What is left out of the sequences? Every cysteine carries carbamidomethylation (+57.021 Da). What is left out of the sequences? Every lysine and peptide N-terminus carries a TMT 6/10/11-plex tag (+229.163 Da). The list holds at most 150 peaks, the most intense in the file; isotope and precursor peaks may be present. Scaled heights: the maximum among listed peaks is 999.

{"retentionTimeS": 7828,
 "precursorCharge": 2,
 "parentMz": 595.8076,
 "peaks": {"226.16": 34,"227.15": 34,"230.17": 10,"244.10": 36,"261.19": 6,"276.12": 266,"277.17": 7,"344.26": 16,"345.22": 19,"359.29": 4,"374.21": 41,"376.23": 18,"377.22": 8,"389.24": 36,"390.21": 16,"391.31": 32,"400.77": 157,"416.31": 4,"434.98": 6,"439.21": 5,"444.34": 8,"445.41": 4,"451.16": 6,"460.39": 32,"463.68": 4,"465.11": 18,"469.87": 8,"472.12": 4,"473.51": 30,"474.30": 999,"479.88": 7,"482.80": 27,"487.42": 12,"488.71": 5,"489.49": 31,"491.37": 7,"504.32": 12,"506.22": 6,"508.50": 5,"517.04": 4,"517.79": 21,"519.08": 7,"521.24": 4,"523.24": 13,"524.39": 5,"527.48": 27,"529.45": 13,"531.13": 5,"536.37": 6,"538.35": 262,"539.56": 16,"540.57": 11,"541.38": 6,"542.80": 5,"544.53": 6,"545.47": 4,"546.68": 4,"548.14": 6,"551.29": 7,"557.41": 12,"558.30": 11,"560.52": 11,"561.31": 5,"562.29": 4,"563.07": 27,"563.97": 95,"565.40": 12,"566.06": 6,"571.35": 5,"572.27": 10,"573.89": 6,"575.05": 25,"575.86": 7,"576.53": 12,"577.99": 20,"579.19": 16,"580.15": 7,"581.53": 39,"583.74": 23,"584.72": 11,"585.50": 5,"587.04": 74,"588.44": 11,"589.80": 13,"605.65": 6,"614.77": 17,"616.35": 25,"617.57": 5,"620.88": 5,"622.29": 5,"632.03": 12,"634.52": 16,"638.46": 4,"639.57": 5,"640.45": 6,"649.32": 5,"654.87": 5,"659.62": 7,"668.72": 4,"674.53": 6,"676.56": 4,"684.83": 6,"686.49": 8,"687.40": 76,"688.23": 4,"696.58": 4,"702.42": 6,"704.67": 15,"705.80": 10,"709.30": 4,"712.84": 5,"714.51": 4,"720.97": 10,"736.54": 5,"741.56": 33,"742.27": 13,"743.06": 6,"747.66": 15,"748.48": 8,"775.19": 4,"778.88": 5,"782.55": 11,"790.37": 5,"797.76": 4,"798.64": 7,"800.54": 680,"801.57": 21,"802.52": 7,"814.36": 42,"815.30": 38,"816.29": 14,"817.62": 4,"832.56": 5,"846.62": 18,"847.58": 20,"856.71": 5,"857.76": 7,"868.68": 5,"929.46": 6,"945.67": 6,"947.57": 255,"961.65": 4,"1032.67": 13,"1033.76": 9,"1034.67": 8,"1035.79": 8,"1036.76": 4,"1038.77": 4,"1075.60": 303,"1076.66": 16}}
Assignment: CPEAIFQP
Est. probability: 50%
Alternative assignments: CPEALFQP (50%)
Leucine and isoleucine cannot be told apart here.
Ions assigned for the leading candidate:
  800.54 b5
  1075.60 b7
  947.57 b6
  587.04 precursor-H2O++
  374.21 y3-NH3
  244.10 y2
  226.16 y2-H2O
  227.15 y2-NH3
  391.31 y3
  616.35 b3
  1076.66 b7 M+1

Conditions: Species of origin: Homo sapiens. Experimental condition: run type: fraction series; strain: Jurkat; material: cells; health: T-cell acute lymphoblastic leukemia cell line; time: 4 hours; tmt channels: vehicle (DMSO) x3, ALV1 1 µM, ALV2 1 µM; fraction: 18. Enzymatic digestion was performed using trypsin. Setup: Orbitrap Fusion Lumos, CID. MS2 resolution: low (0.5 m/z tolerance).